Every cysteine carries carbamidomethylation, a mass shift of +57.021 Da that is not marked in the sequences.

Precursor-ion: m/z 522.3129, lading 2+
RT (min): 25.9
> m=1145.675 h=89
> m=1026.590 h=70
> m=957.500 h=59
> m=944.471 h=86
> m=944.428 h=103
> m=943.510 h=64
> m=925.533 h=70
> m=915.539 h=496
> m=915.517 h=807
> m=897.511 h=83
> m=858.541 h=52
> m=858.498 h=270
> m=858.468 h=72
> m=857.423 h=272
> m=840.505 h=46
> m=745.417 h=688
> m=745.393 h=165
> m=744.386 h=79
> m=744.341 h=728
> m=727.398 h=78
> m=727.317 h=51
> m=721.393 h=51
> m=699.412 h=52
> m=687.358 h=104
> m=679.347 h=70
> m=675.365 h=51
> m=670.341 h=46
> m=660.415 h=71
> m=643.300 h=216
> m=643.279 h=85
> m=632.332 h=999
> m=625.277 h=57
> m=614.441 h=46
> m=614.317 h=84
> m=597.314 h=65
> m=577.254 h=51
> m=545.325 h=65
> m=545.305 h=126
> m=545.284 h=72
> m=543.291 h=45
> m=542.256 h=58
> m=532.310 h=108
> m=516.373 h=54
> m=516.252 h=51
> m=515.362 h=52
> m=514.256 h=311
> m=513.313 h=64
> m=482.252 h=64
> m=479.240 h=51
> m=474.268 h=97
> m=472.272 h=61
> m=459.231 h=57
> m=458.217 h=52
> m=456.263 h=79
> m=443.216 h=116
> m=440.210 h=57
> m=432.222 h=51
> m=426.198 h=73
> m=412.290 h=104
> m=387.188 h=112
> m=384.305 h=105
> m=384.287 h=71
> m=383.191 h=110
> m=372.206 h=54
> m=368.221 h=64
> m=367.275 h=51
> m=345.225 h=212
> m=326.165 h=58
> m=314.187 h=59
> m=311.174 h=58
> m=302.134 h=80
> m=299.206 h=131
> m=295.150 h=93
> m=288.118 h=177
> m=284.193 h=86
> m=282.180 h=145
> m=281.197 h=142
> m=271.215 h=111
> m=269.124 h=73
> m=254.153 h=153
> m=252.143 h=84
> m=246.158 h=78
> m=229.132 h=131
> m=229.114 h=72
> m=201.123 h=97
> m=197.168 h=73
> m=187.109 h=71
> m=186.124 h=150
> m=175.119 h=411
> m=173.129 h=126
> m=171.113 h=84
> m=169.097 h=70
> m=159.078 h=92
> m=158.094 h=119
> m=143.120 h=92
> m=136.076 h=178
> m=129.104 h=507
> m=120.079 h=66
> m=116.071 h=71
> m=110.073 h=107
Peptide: KGLLSAEVAR
Confidence: 99%
Modified residues: none | Monoisotopic mass: 1042.6135 Da | Explained intensity: 45% | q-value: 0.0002 | Observed mass: 1042.611 Da | Residues the ladder does not order: none
Peak annotations:
158.094: y(1)-NH3
159.078: int(SA)
169.097: b(2)-NH3
171.113: int(GL)
173.129: int(LS-CO)
175.119: y(1)
186.124: b(2)
201.123: int(LS)
229.132: y(2)-NH3
246.158: y(2)
271.215: a(3)
281.197: b(3)-H2O
282.180: b(3)-NH3
288.118: int(SAE)
299.206: b(3)
345.225: y(3)
387.188: int(SAEV)
412.290: b(4)
456.263: y(4)-H2O
474.268: y(4)
513.313: parent-H2O++
545.305: y(5)
614.317: y(6)-H2O
632.332: y(6)
699.412: b(7)
727.398: y(7)-H2O
745.417: y(7)
840.505: y(8)-H2O
858.498: y(8)
897.511: y(9)-H2O
915.517: y(9)

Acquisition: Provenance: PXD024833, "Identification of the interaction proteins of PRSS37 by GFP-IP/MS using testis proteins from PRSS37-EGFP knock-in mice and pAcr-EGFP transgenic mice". organism=Mus musculus. Protein digestion was performed with trypsin. Data were collected on TripleTOF 5600.